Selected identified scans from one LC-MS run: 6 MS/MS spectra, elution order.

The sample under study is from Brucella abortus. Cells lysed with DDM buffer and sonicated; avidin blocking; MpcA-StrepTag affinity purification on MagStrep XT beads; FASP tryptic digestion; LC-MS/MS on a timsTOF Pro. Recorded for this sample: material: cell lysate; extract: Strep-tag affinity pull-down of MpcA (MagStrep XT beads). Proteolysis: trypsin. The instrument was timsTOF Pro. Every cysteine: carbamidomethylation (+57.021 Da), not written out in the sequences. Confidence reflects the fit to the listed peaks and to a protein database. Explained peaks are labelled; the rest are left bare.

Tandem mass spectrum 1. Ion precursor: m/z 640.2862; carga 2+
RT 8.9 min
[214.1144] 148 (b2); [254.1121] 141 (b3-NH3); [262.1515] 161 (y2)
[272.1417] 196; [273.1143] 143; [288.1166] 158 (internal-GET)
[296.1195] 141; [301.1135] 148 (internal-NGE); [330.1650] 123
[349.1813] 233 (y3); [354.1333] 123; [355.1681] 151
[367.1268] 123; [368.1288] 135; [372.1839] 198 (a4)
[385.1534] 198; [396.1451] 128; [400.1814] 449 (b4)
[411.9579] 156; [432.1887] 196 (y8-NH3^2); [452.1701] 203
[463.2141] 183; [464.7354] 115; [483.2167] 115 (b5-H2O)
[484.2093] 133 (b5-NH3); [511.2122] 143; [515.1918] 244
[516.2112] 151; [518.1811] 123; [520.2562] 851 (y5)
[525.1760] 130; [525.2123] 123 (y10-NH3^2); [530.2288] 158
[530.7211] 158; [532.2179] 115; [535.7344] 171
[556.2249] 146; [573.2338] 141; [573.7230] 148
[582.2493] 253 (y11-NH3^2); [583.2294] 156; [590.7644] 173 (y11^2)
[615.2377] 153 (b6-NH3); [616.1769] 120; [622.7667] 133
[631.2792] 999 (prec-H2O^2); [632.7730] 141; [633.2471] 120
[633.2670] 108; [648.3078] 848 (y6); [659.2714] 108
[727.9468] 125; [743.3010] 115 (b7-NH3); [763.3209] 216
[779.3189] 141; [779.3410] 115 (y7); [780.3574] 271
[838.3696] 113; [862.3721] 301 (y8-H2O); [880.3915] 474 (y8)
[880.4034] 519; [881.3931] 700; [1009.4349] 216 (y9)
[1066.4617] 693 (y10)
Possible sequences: {"VNGETMQNGSSR": "99%"}
Mods: none; Chemical formula: C48H82N18O21S; Calculated monoisotopic mass: 1278.5623 Da; Precursor mass error: -3.4 ppm; Matched intensity: 52%; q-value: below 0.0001; Source protein: Fumarylacetoacetate hydrolase family protein (BruAb1_0239, Q57FD8); Species: Brucella abortus; Precursor neutral mass: 1278.558 Da

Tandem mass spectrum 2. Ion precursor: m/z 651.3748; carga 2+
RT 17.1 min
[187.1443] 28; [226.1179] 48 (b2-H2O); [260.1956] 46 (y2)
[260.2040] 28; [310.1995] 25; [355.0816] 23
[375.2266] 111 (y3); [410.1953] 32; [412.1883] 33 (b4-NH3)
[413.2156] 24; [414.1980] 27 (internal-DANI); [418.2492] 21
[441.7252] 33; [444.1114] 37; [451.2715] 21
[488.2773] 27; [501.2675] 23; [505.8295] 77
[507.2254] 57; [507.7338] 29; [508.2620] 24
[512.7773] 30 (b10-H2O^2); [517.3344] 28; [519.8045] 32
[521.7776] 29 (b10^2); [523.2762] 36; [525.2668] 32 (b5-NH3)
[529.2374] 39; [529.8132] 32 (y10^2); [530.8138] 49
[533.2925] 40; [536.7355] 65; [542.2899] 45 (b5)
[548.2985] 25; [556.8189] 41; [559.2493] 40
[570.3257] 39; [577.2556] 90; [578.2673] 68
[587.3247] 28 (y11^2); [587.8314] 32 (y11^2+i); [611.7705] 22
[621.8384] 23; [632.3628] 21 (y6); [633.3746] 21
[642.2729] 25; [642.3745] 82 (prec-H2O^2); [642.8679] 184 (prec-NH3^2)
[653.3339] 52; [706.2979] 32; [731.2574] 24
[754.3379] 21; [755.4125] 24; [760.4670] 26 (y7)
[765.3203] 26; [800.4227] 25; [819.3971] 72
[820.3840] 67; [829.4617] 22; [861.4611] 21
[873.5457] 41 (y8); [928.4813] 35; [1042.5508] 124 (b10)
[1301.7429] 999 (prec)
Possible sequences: {"KDANIKSVADLK": "99%"}
Mods: none; Chemical formula: C56H100N16O19; Calculated monoisotopic mass: 1300.7351 Da; Precursor mass error: -0.0 ppm; Matched intensity: 55%; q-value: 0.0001; Source protein: 31 kDa immunogenic protein (bcsP31, P0A3T3); Species: Brucella abortus; Precursor neutral mass: 1300.735 Da

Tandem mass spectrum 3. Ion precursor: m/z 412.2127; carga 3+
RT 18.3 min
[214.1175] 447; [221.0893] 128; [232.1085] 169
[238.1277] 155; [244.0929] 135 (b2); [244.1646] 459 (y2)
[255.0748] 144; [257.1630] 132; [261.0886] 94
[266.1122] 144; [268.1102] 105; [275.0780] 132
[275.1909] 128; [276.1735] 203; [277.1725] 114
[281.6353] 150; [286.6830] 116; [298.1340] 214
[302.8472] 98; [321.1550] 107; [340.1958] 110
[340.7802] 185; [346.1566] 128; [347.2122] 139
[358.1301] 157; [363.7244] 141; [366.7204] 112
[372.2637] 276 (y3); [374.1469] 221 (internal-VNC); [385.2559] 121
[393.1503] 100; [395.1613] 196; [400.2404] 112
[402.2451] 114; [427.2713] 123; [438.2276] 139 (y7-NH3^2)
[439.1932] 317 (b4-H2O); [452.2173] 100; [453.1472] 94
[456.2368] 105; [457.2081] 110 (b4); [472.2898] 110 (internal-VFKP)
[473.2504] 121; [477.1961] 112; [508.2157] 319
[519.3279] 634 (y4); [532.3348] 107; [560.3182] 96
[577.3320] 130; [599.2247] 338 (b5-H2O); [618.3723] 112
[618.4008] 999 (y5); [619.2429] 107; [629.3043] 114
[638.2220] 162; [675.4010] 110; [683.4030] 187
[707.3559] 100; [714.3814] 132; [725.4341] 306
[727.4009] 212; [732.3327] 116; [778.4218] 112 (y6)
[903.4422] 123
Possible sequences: {"QDVNCVFKPK": "99%"}
Mods: only the fixed ones; Chemical formula: C54H87N15O16S; Calculated monoisotopic mass: 1233.6176 Da; Precursor mass error: -1.1 ppm; Matched intensity: 34%; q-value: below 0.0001; Source protein: DUF992 domain-containing protein (BruAb1_0727, Q57E32); Species: Brucella abortus; Precursor neutral mass: 1233.616 Da

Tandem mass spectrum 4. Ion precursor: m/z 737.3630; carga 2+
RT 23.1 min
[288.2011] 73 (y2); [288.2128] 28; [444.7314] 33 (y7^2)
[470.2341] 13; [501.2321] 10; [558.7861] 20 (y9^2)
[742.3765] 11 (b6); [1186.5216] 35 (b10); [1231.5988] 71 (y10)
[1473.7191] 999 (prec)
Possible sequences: {"IEDVEREAEDIR": "90%"}
Mods: none; Chemical formula: C60H100N18O25; Calculated monoisotopic mass: 1472.7107 Da; Precursor mass error: +0.5 ppm; Matched intensity: 96%; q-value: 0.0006; Source protein: CBS domain protein (BruAb1_1258, Q57CN8); Species: Brucella abortus; Precursor neutral mass: 1472.711 Da

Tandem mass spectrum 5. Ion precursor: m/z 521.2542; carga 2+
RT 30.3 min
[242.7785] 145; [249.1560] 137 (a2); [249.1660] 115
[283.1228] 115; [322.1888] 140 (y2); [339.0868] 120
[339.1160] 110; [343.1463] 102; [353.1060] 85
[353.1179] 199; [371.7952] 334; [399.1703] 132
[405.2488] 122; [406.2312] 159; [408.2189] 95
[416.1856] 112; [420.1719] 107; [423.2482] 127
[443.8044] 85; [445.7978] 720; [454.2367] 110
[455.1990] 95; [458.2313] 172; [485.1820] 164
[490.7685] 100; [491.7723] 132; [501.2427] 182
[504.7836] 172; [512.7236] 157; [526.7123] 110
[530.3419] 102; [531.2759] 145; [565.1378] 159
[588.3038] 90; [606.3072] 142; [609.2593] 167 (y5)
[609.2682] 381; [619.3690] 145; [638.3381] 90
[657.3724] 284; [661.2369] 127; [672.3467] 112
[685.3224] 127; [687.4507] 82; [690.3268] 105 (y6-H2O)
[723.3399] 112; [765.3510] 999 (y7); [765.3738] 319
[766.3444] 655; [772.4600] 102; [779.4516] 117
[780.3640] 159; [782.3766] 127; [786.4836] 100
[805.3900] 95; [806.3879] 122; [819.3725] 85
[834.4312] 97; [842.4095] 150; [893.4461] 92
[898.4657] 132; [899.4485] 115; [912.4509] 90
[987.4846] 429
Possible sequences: {"YLGVDGDFR": "90%"}
Mods: none; Chemical formula: C47H68N12O15; Calculated monoisotopic mass: 1040.4927 Da; Precursor mass error: +1.1 ppm; Matched intensity: 14%; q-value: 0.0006; Source protein: Antibiotic acetyltransferase (BruAb1_1410, Q57C94); Species: Brucella abortus; Precursor neutral mass: 1040.494 Da

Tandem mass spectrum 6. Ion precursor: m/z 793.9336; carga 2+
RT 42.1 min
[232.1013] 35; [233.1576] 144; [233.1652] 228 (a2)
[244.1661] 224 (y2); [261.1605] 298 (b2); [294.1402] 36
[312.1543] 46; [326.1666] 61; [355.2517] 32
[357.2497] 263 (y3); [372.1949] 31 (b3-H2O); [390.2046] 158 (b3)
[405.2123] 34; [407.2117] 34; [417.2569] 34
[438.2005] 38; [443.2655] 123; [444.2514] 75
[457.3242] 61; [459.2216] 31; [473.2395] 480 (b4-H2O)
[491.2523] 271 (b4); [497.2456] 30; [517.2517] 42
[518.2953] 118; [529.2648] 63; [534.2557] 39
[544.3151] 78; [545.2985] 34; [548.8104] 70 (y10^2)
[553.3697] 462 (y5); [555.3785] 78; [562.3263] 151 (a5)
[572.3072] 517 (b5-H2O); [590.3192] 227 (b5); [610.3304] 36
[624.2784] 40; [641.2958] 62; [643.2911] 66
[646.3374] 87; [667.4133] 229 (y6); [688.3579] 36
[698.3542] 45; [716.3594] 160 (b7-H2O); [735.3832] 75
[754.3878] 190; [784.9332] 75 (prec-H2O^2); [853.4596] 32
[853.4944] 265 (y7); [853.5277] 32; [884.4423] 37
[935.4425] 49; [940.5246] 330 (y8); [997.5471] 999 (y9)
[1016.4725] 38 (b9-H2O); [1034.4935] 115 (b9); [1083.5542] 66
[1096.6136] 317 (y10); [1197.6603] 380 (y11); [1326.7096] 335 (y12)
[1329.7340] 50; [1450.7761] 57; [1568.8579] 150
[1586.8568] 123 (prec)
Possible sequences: {"FIETVGSWNPVLPK": "99%"}
Mods: none; Chemical formula: C76H115N17O20; Calculated monoisotopic mass: 1585.8504 Da; Precursor mass error: +1.4 ppm; Matched intensity: 74%; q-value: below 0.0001; Source protein: Small ribosomal subunit protein bS16 (rpsP, Q57B65); Species: Brucella abortus; Precursor neutral mass: 1585.853 Da